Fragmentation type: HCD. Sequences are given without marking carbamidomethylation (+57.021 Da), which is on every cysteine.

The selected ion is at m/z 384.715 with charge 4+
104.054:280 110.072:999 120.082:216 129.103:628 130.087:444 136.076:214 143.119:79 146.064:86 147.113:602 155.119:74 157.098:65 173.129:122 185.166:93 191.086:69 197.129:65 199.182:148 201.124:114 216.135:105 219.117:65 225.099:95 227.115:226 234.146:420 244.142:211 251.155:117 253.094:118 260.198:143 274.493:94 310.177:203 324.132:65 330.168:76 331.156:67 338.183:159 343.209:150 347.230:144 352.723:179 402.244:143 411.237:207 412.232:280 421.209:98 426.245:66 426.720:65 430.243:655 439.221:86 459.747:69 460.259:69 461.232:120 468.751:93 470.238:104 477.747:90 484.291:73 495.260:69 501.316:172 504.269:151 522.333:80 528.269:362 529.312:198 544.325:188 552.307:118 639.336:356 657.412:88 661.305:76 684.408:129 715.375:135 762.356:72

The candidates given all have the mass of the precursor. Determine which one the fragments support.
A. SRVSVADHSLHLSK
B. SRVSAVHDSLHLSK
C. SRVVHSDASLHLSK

A, which is SRVSVADHSLHLSK. Count the b and y ions that match: 16 for A, 11 for B and 9 for C.

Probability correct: 0.99
Ion assignments: 110.072 H immonium, 430.243 b4, 129.103 y1-H2O, 147.113 y1, 130.087 y1-NH3, 234.146 y2, 412.232 b4-H2O, 227.115 b2-NH3, 244.142 b2, 411.237 y7^2+, 529.312 b5, 501.316 a5, 338.183 int(HSL), 504.269 y9^2+, 343.209 b3, 347.230 y3, 715.375 b7, 684.408 y6, 173.129 int(SL-CO), 461.232 b9-H2O^2+, 253.094 int(DH), 201.124 int(SL), 216.135 y2-H2O, 470.238 b9^2+, 225.099 int(HS), 274.493 y7^3+, 468.751 y8^2+, 484.291 y4, 495.260 y9-H2O^2+, 459.747 y8-H2O^2+, 426.720 b8^2+, 324.132 int(ADH)